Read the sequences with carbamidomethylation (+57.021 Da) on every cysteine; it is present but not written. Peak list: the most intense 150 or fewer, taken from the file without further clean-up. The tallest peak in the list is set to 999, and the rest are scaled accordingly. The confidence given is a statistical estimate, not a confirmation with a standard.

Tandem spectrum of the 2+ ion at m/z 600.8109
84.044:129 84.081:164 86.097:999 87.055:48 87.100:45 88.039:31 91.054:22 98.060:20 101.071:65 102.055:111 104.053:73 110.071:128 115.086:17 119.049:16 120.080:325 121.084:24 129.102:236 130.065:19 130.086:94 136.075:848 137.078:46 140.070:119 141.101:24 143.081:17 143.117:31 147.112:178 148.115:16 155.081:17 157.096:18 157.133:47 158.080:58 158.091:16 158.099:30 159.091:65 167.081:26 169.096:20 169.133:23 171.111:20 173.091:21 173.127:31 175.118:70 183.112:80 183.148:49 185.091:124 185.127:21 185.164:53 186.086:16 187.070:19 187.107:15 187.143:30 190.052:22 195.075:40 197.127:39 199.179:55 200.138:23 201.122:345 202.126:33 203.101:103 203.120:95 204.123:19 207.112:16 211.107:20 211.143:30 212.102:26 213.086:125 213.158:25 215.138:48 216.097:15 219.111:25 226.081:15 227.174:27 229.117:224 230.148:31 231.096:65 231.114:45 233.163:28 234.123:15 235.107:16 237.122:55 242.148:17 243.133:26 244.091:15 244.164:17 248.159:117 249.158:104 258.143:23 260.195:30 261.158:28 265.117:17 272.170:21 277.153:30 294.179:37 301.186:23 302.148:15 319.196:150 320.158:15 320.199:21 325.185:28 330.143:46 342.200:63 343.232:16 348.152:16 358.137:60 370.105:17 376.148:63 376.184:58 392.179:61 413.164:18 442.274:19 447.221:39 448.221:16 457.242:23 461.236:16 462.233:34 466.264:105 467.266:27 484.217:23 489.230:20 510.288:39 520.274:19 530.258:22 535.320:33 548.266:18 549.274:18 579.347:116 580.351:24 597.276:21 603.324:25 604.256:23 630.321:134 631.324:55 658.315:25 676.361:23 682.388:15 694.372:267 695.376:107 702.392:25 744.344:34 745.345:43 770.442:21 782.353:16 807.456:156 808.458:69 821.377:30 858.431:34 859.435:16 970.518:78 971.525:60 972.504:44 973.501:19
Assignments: y1 at 147.112, y2 at 248.159, y3 at 319.196, y4 at 466.264, y5 at 579.347, y6 at 694.372, y7 at 807.456, y8 at 970.518, b2 at 231.096, y1-H2O at 129.102, y1-NH3 at 130.086, y2-H2O at 230.148, y3-H2O at 301.186, y6-H2O at 676.361, b2-H2O at 213.086, b3-H2O at 376.148, b4-H2O at 489.230, b5-H2O at 604.256, a1 at 102.055, a2 at 203.101, internal AT-H2O at 155.081, internal AT at 173.091, internal LD-CO at 201.122, internal FA at 219.111, internal LD at 229.117, internal LF-CO at 233.163, internal TY-CO at 237.122, internal YL-CO at 249.158, internal LF at 261.158, internal TY at 265.117, internal YL at 277.153, internal FAT-H2O at 302.148, internal FAT at 320.158, internal LDL at 342.200, internal DLF at 376.184, internal YLD at 392.179, internal DLFA at 447.221, imm E-H2O at 84.044, imm K-NH3 at 84.081, imm L/I at 86.097, imm D at 88.039, imm F at 120.080, imm Y at 136.075, imm L/I isotope at 87.100, imm F isotope at 121.084, imm Y isotope at 137.078, y1 isotope at 148.115, internal LD-CO isotope at 202.126, y3 isotope at 320.199, internal DLFA isotope at 448.221, y4 isotope at 467.266, y5 isotope at 580.351, y6 isotope at 695.376, y7 isotope at 808.458, y8 isotope at 971.525
Peptide: ETYLDLFATK (high, 99%)
Modified residues: none; Theoretical neutral mass: 1199.6074 Da; Source protein: KH domain-containing, RNA-binding, signal transduction-associated protein 1 (KHDRBS1, A0A671XDZ3); Location: 72-81; Species: Sparus aurata; Measured neutral mass: 1199.607 Da

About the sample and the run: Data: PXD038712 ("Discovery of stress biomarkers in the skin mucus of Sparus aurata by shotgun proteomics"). This sample is of Sparus aurata origin. Proteolysis: trypsin. For these measurements the instrument was Q Exactive.